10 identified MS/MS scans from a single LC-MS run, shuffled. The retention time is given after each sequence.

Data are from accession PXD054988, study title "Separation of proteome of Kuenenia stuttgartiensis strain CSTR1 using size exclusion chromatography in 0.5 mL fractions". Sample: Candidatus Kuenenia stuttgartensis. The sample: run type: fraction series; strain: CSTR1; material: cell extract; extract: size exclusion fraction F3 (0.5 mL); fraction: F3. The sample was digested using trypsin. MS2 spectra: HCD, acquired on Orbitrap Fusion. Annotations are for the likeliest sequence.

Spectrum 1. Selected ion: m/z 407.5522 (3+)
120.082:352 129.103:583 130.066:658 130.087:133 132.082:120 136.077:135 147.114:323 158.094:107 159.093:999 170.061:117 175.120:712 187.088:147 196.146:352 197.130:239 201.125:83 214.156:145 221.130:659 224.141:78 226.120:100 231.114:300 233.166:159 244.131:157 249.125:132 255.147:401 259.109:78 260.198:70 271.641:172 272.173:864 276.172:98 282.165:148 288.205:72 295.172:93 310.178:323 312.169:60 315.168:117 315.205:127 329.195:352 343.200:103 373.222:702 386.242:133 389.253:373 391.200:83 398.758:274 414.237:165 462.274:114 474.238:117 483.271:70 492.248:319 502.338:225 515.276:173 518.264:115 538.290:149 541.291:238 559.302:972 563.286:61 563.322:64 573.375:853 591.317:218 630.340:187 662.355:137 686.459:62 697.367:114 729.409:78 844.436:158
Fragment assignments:
175.120 → y1
272.173 → y2
373.222 → y3
559.302 → y4
630.340 → y5
729.409 → y6
844.436 → y7
249.125 → b2
492.248 → b4
591.317 → b5
662.355 → b6
158.094 → y1-NH3
255.147 → y2-NH3
541.291 → y4-H2O
271.641 → y4-NH3 2+
231.114 → b2-H2O
474.238 → b4-H2O
221.130 → a2
563.322 → a5
244.131 → KD internal
276.172 → FK internal
343.200 → KDV internal
391.200 → FKD internal
414.237 → KDVA internal
120.082 → immonium F
159.093 → immonium W
Possible sequences:
- TFKDVAWTPR (99%)
Retention time: 20.9 min

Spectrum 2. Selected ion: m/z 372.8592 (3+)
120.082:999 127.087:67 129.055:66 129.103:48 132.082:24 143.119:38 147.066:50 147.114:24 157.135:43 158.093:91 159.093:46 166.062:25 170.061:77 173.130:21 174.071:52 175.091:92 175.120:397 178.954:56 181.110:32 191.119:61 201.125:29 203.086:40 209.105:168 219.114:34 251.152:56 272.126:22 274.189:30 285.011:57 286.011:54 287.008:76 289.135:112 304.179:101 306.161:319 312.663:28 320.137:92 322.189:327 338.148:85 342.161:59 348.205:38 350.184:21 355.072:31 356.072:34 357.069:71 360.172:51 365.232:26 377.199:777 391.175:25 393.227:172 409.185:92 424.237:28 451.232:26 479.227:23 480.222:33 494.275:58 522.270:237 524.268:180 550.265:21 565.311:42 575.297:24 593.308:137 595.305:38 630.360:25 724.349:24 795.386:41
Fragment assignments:
175.120 → y1
306.161 → y2
377.199 → y3
524.268 → y4
595.305 → y5
724.349 → y6
795.386 → y7
322.189 → b3
393.227 → b4
522.270 → b5
593.308 → b6
158.093 → y1-NH3
289.135 → y2-NH3
360.172 → y3-NH3
304.179 → b3-H2O
575.297 → b6-H2O
157.135 → a2
365.232 → a4
494.275 → a5
565.311 → a6
175.091 → AM-CO internal
181.110 → HA-CO internal
191.119 → AF-CO internal
203.086 → AM internal
209.105 → HA internal
219.114 → AF internal
251.152 → IH internal
272.126 → AEA internal
320.137 → HAE-H2O internal
338.148 → HAE internal
409.185 → HAEA internal
451.232 → IHAE internal
120.082 → immonium F
Possible sequences:
- AIHAEAFAMR (99%)
Retention time: 19.6 min

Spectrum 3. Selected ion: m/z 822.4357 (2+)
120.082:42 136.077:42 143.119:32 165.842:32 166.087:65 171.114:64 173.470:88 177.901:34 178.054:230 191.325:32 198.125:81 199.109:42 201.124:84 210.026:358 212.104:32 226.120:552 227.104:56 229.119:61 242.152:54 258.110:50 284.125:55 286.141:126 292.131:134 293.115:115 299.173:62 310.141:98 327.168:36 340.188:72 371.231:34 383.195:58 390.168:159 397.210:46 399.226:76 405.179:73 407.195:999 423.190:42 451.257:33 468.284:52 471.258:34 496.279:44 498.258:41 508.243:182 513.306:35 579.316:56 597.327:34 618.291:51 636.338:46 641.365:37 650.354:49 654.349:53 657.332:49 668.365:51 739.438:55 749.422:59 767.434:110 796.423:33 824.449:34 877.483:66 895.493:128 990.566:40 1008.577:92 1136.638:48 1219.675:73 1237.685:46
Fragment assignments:
310.141 → y2
407.195 → y3
508.243 → y4
383.195 → b4
496.279 → b5
597.327 → b6
654.349 → b7
767.434 → b8
824.449 → b9
895.493 → b10
1008.577 → b11
1136.638 → b12
1237.685 → b13
292.131 → y2-H2O
293.115 → y2-NH3
390.168 → y3-NH3
618.291 → y5-H2O
579.316 → b6-H2O
636.338 → b7-H2O
749.422 → b8-H2O
877.483 → b10-H2O
990.566 → b11-H2O
1219.675 → b13-H2O
468.284 → a5
739.438 → a8
143.119 → GI-CO internal
171.114 → GI internal
198.125 → PQ-CO internal
199.109 → TP internal
226.120 → PQ internal
227.104 → PE internal
242.152 → IQ internal
284.125 → GPE internal
299.173 → GIGA internal
327.168 → QTP internal
340.188 → PEL internal
397.210 → GPEL internal
498.258 → PELTG internal
136.077 → immonium Y
Possible sequences:
- VGPELTGIGAIQTPQY (99%)
Retention time: 30.7 min

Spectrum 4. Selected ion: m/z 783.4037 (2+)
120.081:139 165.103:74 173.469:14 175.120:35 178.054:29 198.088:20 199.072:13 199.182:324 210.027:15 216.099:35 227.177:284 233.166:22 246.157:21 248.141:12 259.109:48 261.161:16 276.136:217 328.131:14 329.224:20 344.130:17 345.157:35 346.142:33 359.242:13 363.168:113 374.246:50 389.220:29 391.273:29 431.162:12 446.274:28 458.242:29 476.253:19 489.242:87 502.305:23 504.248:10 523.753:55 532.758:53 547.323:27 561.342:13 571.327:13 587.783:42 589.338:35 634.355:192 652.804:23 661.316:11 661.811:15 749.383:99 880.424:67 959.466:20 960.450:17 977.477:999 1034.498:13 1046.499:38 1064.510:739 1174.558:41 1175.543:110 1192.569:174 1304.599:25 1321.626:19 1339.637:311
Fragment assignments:
175.120 → y1
246.157 → y2
359.242 → y3
446.274 → y4
547.323 → y5
634.355 → y6
749.383 → y7
880.424 → y8
977.477 → y9
489.242 → y9 2+
1064.510 → y10
532.758 → y10 2+
1192.569 → y11
1339.637 → y12
227.177 → b2
374.246 → b3
502.305 → b4
589.338 → b5
959.466 → y9-H2O
960.450 → y9-NH3
1046.499 → y10-H2O
523.753 → y10-H2O 2+
1174.558 → y11-H2O
1175.543 → y11-NH3
587.783 → y11-H2O 2+
1321.626 → y12-H2O
661.316 → y12-H2O 2+
661.811 → y12-NH3 2+
571.327 → b5-H2O
199.182 → a2
561.342 → a5
198.088 → QS-H2O internal
216.099 → QS internal
233.166 → IF-CO internal
248.141 → FQ-CO internal
261.161 → IF internal
276.136 → FQ internal
344.130 → PMD internal
345.157 → FQS-H2O internal
363.168 → FQS internal
389.220 → IFQ internal
431.162 → SPMD internal
476.253 → IFQS internal
120.081 → immonium F
Possible sequences:
- IIFQSPMDSTSLAR (99%)
Retention time: 26.4 min

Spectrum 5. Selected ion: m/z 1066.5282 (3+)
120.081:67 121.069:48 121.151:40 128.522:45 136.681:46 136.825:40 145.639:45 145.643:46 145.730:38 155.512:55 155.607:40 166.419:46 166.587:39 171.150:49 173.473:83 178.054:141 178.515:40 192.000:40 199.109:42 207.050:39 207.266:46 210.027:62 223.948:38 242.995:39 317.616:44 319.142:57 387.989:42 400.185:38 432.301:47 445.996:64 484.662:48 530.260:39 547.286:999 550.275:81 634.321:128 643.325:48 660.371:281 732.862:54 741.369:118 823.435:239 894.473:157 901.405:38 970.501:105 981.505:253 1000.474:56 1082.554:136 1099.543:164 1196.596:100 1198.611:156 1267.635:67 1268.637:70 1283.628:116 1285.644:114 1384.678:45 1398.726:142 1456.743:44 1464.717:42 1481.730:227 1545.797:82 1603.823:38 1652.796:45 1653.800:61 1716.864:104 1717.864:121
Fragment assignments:
547.286 → y5
660.371 → y6
823.435 → y7
894.473 → y8
981.505 → y9
1082.554 → y10
1196.596 → y11
1283.628 → y12
1384.678 → y13
1481.730 → y14
741.369 → y14 2+
1652.796 → y16
970.501 → b9
1099.543 → b10
550.275 → b10 2+
1198.611 → b11
1285.644 → b12
643.325 → b12 2+
1398.726 → b13
1545.797 → b14
1716.864 → b16
530.260 → y5-NH3
732.862 → y14-NH3 2+
1267.635 → b12-H2O
634.321 → b12-H2O 2+
171.150 → a2
199.109 → PT internal
319.142 → FGN internal
400.185 → NPTS internal
120.081 → immonium F
1268.637 → b12-H2O isotope
1653.800 → y16 isotope
1717.864 → b16 isotope
Possible sequences:
- VVGIRDTNDEVSLFGNPTSNTSAYLPSSTR (99%)
Retention time: 28.2 min

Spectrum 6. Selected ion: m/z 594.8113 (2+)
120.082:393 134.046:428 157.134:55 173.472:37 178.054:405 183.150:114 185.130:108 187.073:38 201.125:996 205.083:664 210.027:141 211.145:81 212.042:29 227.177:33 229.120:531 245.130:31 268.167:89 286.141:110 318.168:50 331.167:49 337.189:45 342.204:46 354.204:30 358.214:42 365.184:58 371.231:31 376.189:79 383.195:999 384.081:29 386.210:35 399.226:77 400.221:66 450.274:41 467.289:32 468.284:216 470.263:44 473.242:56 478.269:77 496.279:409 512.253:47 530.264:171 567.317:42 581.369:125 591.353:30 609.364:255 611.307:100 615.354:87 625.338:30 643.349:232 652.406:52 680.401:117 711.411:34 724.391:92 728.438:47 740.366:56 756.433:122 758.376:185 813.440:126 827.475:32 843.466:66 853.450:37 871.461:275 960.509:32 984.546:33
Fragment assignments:
134.046 → y1
205.083 → y2
318.168 → y3
813.440 → y8
960.509 → y9
229.120 → b2
376.189 → b3
473.242 → b4
643.349 → b6
758.376 → b7
871.461 → b8
984.546 → b9
187.073 → y2-H2O
625.338 → b6-H2O
740.366 → b7-H2O
853.450 → b8-H2O
201.125 → a2
615.354 → a6
843.466 → a8
157.134 → LA-CO internal
183.150 → PL-CO internal
185.130 → LA internal
211.145 → PL internal
227.177 → IL internal
245.130 → FP internal
268.167 → PLG internal
286.141 → LGD internal
342.204 → DIL internal
358.214 → IFP internal
383.195 → PLGD internal
399.226 → LGDI internal
496.279 → PLGDI internal
609.364 → PLGDIL internal
120.082 → immonium F
Possible sequences:
- DIFPLGDILAD (95%)
Retention time: 41.6 min

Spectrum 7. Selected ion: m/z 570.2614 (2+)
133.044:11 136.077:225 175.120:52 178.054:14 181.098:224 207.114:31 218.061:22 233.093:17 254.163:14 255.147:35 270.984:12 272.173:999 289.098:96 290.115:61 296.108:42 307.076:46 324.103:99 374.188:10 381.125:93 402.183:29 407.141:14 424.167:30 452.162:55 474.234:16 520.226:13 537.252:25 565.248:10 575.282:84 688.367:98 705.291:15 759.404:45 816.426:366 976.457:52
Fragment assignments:
175.120 → y1
272.173 → y2
474.234 → y4
575.282 → y5
688.367 → y6
759.404 → y7
816.426 → y8
976.457 → y9
324.103 → b2
381.125 → b3
452.162 → b4
565.248 → b5
254.163 → y2-H2O
255.147 → y2-NH3
296.108 → a2
424.167 → a4
537.252 → a5
218.061 → C(cam)G internal
289.098 → C(cam)GA internal
402.183 → C(cam)GAL internal
133.044 → immonium C(cam)
136.077 → immonium Y
Possible sequences:
- YC(cam)GALTSDPR (99%)
Retention time: 16.3 min

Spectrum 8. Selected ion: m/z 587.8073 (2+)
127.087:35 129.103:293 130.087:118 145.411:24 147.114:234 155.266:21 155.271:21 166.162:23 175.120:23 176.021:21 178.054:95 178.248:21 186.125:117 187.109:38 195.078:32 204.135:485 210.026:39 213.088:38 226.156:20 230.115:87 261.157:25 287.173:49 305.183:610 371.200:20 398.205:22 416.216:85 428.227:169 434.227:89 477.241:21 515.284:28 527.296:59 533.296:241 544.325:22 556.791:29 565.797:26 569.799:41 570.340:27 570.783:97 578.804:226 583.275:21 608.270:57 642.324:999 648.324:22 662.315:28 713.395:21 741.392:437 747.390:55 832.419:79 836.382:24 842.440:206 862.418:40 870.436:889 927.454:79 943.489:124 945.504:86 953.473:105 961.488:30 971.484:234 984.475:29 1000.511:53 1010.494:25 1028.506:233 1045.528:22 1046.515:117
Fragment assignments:
147.114 → y1
204.135 → y2
305.183 → y3
434.227 → y4
533.296 → y5
648.324 → y6
747.390 → y7
862.418 → y8
961.488 → y9
428.227 → b3
527.296 → b4
642.324 → b5
741.392 → b6
371.200 → b6 2+
870.436 → b7
971.484 → b8
1028.506 → b9
129.103 → y1-H2O
130.087 → y1-NH3
186.125 → y2-H2O
187.109 → y2-NH3
287.173 → y3-H2O
416.216 → y4-H2O
515.284 → y5-H2O
953.473 → b8-H2O
477.241 → b8-H2O 2+
1010.494 → b9-H2O
713.395 → a6
842.440 → a7
943.489 → a8
1000.511 → a9
578.804 → parent-H2O 2+
Possible sequences:
- (cam)-RVDVDVETGK (85%)
Retention time: 15.1 min

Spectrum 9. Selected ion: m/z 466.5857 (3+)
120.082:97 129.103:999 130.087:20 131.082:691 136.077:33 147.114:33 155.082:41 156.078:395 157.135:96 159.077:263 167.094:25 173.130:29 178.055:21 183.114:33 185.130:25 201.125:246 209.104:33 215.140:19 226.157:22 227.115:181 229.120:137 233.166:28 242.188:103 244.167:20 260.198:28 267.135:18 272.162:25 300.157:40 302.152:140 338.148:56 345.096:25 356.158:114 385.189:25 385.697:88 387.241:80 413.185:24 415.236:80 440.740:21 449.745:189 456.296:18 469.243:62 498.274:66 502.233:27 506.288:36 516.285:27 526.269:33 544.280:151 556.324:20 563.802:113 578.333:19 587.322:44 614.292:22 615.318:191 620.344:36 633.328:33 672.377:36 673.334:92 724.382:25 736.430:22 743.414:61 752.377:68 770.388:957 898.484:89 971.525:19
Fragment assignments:
156.078 → y1
227.115 → y2
356.158 → y3
469.243 → y4
673.334 → y6
770.388 → y7
385.697 → y7 2+
898.484 → y8
449.745 → y8 2+
506.288 → y9 2+
563.802 → y10 2+
620.344 → y11 2+
159.077 → b2
272.162 → b3
209.104 → y2-H2O
338.148 → y3-H2O
752.377 → y7-H2O
440.740 → y8-H2O 2+
131.082 → a2
244.167 → a3
155.082 → PG internal
157.135 → AI-CO internal
185.130 → AI internal
201.125 → ID-CO internal
226.157 → KP internal
229.120 → ID internal
242.188 → IK internal
300.157 → AID internal
302.152 → PGF internal
415.236 → PGFI internal
544.280 → PGFIE internal
615.318 → PGFIEA internal
120.082 → immonium F
Possible sequences:
- SAIDIKPGFIEAH (99%)
Retention time: 23.4 min

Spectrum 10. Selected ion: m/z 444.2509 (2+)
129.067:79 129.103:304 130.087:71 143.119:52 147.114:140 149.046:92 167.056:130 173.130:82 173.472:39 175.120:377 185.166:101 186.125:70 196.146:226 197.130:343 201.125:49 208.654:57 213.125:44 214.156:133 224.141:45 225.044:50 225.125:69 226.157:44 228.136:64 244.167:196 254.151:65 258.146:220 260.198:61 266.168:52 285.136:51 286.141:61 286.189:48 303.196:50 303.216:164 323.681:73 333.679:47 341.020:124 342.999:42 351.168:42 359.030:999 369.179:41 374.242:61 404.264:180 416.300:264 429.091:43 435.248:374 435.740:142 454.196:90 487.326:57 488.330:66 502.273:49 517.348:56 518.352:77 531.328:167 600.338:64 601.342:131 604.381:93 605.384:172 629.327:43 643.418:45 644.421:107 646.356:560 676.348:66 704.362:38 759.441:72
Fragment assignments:
175.120 → y1
303.216 → y2
416.300 → y3
531.328 → y4
266.168 → y4 2+
646.356 → y5
323.681 → y5 2+
759.441 → y6
286.189 → y2-NH3
629.327 → y5-NH3
224.141 → b2-H2O
225.125 → b2-NH3
454.196 → b4-H2O
214.156 → a2
435.248 → parent-H2O 2+
435.740 → parent-NH3 2+
Possible sequences:
- QIDDIKR (99%)
Retention time: 17.3 min